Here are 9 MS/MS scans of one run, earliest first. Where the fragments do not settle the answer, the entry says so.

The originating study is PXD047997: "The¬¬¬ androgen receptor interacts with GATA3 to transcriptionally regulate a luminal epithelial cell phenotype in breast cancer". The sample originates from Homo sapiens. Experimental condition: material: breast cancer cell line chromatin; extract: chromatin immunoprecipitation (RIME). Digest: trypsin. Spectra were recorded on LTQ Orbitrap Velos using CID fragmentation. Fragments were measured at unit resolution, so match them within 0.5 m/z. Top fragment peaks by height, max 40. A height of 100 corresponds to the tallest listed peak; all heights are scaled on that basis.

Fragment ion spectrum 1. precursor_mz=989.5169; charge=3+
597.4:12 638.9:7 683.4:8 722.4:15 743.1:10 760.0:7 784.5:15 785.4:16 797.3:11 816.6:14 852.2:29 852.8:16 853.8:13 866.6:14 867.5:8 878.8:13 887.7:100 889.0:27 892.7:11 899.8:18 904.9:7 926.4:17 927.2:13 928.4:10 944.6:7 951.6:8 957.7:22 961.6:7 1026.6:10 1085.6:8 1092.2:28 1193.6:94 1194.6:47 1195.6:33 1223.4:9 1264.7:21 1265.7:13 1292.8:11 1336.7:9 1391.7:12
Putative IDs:
  ALQRPSAAAPQAEN(deam)GPAAAPAVAAPAATEAPK, probability 50%
Peak labels:
ion	m/z
b19²⁺	887.7
y13	1193.6
y13 13C	1194.6
b18²⁺	852.2
b24²⁺	1092.2
y14	1264.7
y10	926.4
y8	784.5
b9	866.6
b17²⁺	816.6
y14 13C	1265.7
y10 13C	927.2
y13²⁺	597.4
y30²⁺	1391.7
b9 13C	867.5

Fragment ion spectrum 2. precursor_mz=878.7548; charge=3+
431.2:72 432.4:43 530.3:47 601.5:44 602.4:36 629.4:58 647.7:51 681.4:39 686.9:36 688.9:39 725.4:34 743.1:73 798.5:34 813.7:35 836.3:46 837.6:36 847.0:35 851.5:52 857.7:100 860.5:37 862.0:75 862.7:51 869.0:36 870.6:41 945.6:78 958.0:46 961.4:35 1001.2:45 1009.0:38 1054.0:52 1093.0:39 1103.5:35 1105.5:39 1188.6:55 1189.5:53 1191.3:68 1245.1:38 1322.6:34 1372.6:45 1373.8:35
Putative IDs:
  QKPMNVGLSETQN(deam)GGM(ox)SQEAVGNIK, probability 70%
  QKPMNVGLSETQ(deam)NGGM(ox)SQEAVGNIK, probability 5%
Positional isomers that this scan does not fully resolve.
Peak labels for the leading candidate:
ion	m/z
y9	945.6
y4	431.2
y5	530.3
y6	601.5
y14²⁺	725.4

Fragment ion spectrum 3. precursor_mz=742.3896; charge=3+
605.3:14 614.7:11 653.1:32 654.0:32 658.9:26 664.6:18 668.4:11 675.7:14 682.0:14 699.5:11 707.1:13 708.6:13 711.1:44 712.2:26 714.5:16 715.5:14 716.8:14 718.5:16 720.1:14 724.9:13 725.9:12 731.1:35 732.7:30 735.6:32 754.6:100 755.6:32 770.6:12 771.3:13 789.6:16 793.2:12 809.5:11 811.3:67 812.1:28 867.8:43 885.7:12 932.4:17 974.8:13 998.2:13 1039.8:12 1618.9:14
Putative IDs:
  FSQELLSN(deam)GELNHLPLKER, probability 75%
  FSQELLSNGELN(deam)HLPLKER, probability 10%
Positional isomers that this scan does not fully resolve.
Source protein: Nucleolar transcription factor 1 (UBTF, P17480)
Peak labels for the leading candidate:
ion	m/z
y13²⁺	754.6
y14²⁺	811.3
y12²⁺	711.1
y15²⁺	867.8
y11²⁺	653.1
b13²⁺	735.6
y17³⁺	664.6
y16²⁺	932.4
b6	718.5
b5	605.3
y18²⁺	1039.8

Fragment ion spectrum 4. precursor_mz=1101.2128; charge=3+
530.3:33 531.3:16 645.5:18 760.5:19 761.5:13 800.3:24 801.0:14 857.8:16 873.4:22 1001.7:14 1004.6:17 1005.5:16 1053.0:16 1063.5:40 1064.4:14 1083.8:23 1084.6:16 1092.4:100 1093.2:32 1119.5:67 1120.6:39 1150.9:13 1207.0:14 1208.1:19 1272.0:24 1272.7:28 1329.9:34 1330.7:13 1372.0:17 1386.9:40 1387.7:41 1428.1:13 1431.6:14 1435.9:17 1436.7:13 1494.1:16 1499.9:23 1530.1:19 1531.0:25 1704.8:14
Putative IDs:
  N(deam)GFIQSLKDDPSQSANVLGEAQKLN(deam)DSQAPK, probability 50%
  NGFIQ(deam)SLKDDPSQSANVLGEAQKLN(deam)DSQAPK, probability 15%
  N(deam)GFIQSLKDDPSQSANVLGEAQKLNDSQ(deam)APK, probability 15%
Positional isomers that this scan does not fully resolve.
Peak labels for the leading candidate:
ion	m/z
y21²⁺	1092.4
b10	1119.5
y13 or b26²⁺	1386.9
b10 13C	1120.6
y12	1329.9
y5	530.3
y15²⁺	800.3
b24²⁺	1272.0
y14	1499.9
y8	873.4
b29²⁺	1530.1
y7	760.5
y6	645.5
b9	1004.6
b13	1431.6
y9	1001.7

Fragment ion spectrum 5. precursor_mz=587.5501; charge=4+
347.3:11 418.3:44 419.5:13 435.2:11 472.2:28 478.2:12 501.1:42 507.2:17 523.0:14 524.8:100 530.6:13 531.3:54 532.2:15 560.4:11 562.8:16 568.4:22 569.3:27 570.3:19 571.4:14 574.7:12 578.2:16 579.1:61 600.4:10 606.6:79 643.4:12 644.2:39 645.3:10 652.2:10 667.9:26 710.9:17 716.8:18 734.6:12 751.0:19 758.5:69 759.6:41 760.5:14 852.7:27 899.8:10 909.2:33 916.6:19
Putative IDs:
  N(deam)GFIQSLKDDPSQSANLLAEAK, probability 70%
  NGFIQSLKDDPSQ(deam)SANLLAEAK, probability 10%
  NGFIQ(deam)SLKDDPSQSANLLAEAK, probability 5%
Positional isomers that this scan does not fully resolve.
Source protein: Immunoglobulin G-binding protein A (spa, P38507)
Peak labels for the leading candidate:
ion	m/z
y7	758.5
y5	531.3
y4	418.3
y7 13C	759.6
b17²⁺	909.2
b16²⁺	852.7
y9	916.6
b14-H2O²⁺	751.0
y5 13C	532.2
y10²⁺	523.0
y4 13C	419.5
b12-H2O²⁺	643.4
y3	347.3
b10²⁺	560.4

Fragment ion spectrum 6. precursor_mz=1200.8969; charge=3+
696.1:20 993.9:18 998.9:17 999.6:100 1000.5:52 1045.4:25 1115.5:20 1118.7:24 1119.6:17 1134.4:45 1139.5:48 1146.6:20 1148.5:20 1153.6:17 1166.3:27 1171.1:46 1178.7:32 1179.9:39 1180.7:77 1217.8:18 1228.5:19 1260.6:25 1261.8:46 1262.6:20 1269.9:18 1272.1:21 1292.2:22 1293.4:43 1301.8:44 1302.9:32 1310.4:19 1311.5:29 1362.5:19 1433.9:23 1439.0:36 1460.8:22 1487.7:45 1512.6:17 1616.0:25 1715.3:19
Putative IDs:
  ADAQQNKFN(deam)KDQQSAFYEILNM(ox)PNLNEEQR, probability 30%
  ADAQQN(deam)KFNKDQQSAFYEILNM(ox)PNLNEEQR, probability 20%
  ADAQ(deam)QNKFNKDQQSAFYEILNM(ox)PNLNEEQR, probability 15%
  ADAQQ(deam)NKFNKDQQSAFYEILNM(ox)PNLNEEQR, probability 10%
Positional isomers that this scan does not fully resolve.
Peak labels for the leading candidate:
ion	m/z
y8	999.6
y8 13C	1000.5
b11	1261.8
b22²⁺	1301.8
y10	1260.6
y13	1616.0
a10	1118.7
y21²⁺	1292.2
b11 13C	1262.6
y9 or b10	1146.6
y27³⁺	1115.5
b21²⁺ or y20²⁺	1228.5
b17²⁺	993.9
y16²⁺	998.9

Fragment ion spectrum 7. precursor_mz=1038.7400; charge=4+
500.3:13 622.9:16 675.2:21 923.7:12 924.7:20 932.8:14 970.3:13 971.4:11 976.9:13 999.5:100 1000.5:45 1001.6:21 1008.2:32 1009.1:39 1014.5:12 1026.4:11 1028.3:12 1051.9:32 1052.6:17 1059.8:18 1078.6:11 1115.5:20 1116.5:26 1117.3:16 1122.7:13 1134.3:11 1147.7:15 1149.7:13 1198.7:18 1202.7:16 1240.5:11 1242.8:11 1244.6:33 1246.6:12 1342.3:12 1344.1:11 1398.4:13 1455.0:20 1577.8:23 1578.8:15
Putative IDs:
  LN(deam)ESQAPKADNNFNKEQQNAFYEILNMPNLNEEQR, probability 10%
  LNESQAPKADNNFN(deam)KEQQNAFYEILNMPNLNEEQR, probability 10%
  LNESQAPKADNN(deam)FNKEQQNAFYEILNMPNLNEEQR, probability 10%
  LNESQAPKADN(deam)NFNKEQQNAFYEILNMPNLNEEQR, probability 10%
Positional isomers that this scan does not fully resolve.
Peak labels for the leading candidate:
ion	m/z
y8	999.5
y8 13C	1000.5
y10	1244.6
b27³⁺	1051.9
b26³⁺	1008.2
y5	675.2
b25²⁺	1455.0
y10²⁺	622.9
b24³⁺	932.8
b25³⁺	970.3
b24²⁺	1398.4
y8²⁺	500.3
y20²⁺	1240.5

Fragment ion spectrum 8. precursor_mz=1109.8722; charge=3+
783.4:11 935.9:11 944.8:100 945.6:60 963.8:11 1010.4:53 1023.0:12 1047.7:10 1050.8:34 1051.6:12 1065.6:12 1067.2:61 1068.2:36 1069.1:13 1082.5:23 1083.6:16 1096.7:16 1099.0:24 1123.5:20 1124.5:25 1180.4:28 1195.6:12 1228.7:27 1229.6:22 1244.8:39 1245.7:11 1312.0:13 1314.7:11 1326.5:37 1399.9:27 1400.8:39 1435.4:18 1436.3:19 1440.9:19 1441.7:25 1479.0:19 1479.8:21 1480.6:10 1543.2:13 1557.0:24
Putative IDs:
  DQQSAFYEILNMPNLNEEQRN(deam)GFIQSLK, probability 60%
  DQQSAFYEILNMPNLN(deam)EEQRNGFIQSLK, probability 10%
  DQQSAFYEILNMPN(deam)LNEEQRNGFIQSLK, probability 10%
  DQQSAFYEILNMPNLNEEQRNGFIQ(deam)SLK, probability 5%
Positional isomers that this scan does not fully resolve.
Peak labels for the leading candidate:
ion	m/z
y16²⁺	944.8
y18²⁺	1067.2
y17²⁺	1010.4
y21²⁺	1244.8
y22²⁺	1326.5
y20²⁺	1180.4
y23²⁺	1399.9
b9	1082.5
y19²⁺	1123.5
y25²⁺	1479.0
y24²⁺	1435.4
b9 13C	1083.6
y26²⁺	1543.2
b10	1195.6

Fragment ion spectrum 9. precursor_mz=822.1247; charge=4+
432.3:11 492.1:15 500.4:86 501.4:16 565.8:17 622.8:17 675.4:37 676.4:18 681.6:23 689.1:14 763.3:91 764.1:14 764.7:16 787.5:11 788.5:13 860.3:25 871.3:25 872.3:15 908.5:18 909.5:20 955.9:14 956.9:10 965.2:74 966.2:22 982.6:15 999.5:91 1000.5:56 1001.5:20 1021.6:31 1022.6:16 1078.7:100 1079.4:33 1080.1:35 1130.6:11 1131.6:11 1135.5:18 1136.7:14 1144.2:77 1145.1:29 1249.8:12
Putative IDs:
  ADNNFNKEQQ(deam)N(deam)AFYEILNMPNLNEEQR, probability 10%
  ADNNFNKEQ(deam)QN(deam)AFYEILNMPNLNEEQR, probability 10%
  ADNNFN(deam)KEQQN(deam)AFYEILNMPNLNEEQR, probability 5%
  ADN(deam)N(deam)FNKEQQNAFYEILNMPNLNEEQR, probability 5%
Positional isomers that this scan does not fully resolve.
Peak labels for the leading candidate:
ion	m/z
b18²⁺	1078.7
y8	999.5
y8²⁺	500.4
b19²⁺	1144.2
b16²⁺	965.2
y8 13C	1000.5
y5	675.4
b17²⁺	1021.6
b15²⁺	908.5
y9²⁺	565.8
y10²⁺	622.8
y15²⁺ or b16-H2O²⁺	955.9
b12²⁺	689.1
y6	788.5
b21²⁺	1249.8
b7-NH3	787.5
y9	1130.6
y3	432.3